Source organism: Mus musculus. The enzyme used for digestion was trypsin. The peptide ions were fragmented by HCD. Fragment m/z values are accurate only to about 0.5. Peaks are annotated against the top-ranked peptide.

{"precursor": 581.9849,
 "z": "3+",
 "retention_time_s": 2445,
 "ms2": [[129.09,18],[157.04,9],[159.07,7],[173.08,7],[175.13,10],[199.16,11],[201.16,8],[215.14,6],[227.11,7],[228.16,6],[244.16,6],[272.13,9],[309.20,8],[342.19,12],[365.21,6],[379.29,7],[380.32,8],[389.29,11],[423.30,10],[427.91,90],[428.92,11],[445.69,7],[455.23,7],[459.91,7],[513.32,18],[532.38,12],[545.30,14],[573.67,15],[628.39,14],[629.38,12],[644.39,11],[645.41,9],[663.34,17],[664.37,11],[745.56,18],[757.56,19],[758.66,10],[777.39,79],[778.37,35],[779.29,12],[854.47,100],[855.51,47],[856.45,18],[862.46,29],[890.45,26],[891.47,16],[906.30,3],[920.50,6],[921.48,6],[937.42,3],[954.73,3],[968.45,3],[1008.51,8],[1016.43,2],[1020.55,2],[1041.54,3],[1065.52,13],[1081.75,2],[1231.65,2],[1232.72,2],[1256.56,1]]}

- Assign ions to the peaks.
  y(1) 175.13; y(2) 272.13; y(4) 513.32; y(5) 628.39; y(6) 757.56; y(6)^2 379.29; y(7) 854.47; y(7)^2 427.91; y(9) 1081.75; b(5) 663.34; b(6) 777.39; b(6)^2 389.29; b(7) 890.45; b(7)^2 445.69; b(10) 1231.65; y(1)-H2O 157.04; y(9)-H2O^2 or b(4)-H2O 532.38; y(6) 13C 758.66; b(6) 13C 778.37; y(7) 13C 855.51; b(7) 13C 891.47; b(10) 13C 1232.72

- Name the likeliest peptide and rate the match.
    ERYTINIPEDLKPR - 99%

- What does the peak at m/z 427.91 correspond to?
  m/z 427.91 is due to y(7)^2, that is, the last 7 residues (PEDLKPR), charge 2+.

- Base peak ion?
  Identity of m/z 854.47: y(7) - the last 7 residues (PEDLKPR), charge 1+.

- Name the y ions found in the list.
  y1, y2, y4, y5, y6, y7 and y9.

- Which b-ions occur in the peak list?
  b5, b6, b7 and b10.